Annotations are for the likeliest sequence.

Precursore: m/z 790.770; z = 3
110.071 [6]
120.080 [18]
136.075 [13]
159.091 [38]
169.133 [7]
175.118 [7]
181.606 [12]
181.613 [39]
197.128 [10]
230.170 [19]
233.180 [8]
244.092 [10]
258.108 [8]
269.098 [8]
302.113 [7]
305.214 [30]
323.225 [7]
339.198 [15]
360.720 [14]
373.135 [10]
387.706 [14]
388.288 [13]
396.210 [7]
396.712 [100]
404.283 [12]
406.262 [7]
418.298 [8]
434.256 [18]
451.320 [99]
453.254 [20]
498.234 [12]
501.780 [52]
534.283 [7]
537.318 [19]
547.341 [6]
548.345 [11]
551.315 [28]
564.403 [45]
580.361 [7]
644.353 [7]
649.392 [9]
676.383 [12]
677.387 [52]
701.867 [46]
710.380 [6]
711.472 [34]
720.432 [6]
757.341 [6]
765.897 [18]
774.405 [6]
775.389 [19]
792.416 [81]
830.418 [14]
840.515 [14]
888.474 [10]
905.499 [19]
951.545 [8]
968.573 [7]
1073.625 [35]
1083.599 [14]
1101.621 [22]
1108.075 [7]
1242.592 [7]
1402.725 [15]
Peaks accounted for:
m/z 451.320: y1 +K(tmtpro)
m/z 564.403: y2 +L
m/z 711.472: y3 +F
m/z 840.515: y4 +E
m/z 968.573: y5 +Q
m/z 1083.599: y6 +D
m/z 677.387: b3 +(tmtpro)-RTD
m/z 339.198: b3^2
m/z 792.416: b4 +D
m/z 396.712: b4^2
m/z 905.499: b5 +I
m/z 453.254: b5^2
m/z 501.780: b6^2 +P
m/z 1101.621: b7 +V
m/z 551.315: b7^2
m/z 644.353: b8^2 +W
m/z 1402.725: b9 +D
m/z 701.867: b9^2
m/z 765.897: b10^2 +Q
m/z 830.418: b11^2 +E
m/z 951.545: y5-NH3
m/z 774.405: b4-H2O
m/z 775.389: b4-NH3
m/z 387.706: b4-H2O^2
m/z 888.474: b5-NH3
m/z 649.392: a3
m/z 1073.625: a7
m/z 169.133: internal-PV-CO
m/z 197.128: internal-PV
m/z 244.092: internal-DQ
m/z 258.108: internal-QE
m/z 302.113: internal-WD
m/z 373.135: internal-DQE
m/z 498.234: internal-PVWD
m/z 120.080: imm(F)
m/z 159.091: imm(W)
m/z 305.214: whole tag
Proposed peptide: (tmtpro)-RTDDIPVWDQEFLK(tmtpro) [almost certain, 99%]
Modifications: a TMTpro tag on the N-terminus and a TMTpro tag on K14; Elemental formula: C96[13C]14H170N22[15N]4O31; Intensity explained: 77%; Bonds covered: 11 of 13; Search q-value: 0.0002; Protein: S-phase kinase-associated protein 1 (SKP1, P63208); Location: 81-94; Order not shown by the fragments: R1-D3

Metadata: Species: Homo sapiens. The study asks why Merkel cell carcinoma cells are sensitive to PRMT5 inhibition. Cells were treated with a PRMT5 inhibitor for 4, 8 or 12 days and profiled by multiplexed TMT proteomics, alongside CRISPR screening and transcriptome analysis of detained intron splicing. Sample conditions: material: Merkel cell carcinoma cells. Proteins were proteolysed with trypsin. MS/MS on Orbitrap Eclipse, fragmentation by HCD.